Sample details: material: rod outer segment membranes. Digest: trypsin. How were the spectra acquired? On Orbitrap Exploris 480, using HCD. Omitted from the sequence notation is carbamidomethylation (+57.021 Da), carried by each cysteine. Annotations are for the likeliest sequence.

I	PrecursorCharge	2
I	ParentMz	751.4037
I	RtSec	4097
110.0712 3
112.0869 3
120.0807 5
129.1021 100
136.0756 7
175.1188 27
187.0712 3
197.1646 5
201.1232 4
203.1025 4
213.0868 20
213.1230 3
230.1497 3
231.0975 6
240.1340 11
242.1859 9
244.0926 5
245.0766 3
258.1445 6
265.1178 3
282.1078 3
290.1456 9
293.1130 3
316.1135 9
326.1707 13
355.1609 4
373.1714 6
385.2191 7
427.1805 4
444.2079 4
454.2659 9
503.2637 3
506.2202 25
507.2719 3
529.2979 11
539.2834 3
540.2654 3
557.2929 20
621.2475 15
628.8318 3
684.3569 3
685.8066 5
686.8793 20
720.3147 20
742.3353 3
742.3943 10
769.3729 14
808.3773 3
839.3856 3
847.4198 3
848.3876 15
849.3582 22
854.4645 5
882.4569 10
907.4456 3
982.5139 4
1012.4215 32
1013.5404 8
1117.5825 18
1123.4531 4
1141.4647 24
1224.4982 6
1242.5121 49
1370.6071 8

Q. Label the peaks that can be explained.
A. 112.0869: imm(R-NH3), 120.0807: imm(F), 175.1188: y1, 201.1232: a2, 385.2191: b3, 503.2637: y4-NH3, 628.8318: y10-NH3++, 686.8793: y11++, 742.3943: prec-H2O++, 808.3773: y6, 907.4456: y7, 982.5139: b8, 1117.5825: y9

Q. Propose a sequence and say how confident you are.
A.
* EVRPLVQCPFTR - 99%

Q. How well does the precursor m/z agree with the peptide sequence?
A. Against the calculated m/z of 751.4008, the error is +3.8 ppm.

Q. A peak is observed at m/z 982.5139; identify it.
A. m/z 982.5139 is labelled b8, which refers to the first 8 residues (EVRPLVQC), charge 1+.

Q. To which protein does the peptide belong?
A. Ectonucleotide pyrophosphatase/phosphodiesterase family member 1 (ENPP1, F1MNS5), residues 607 to 618.

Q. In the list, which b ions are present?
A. b3 and b8.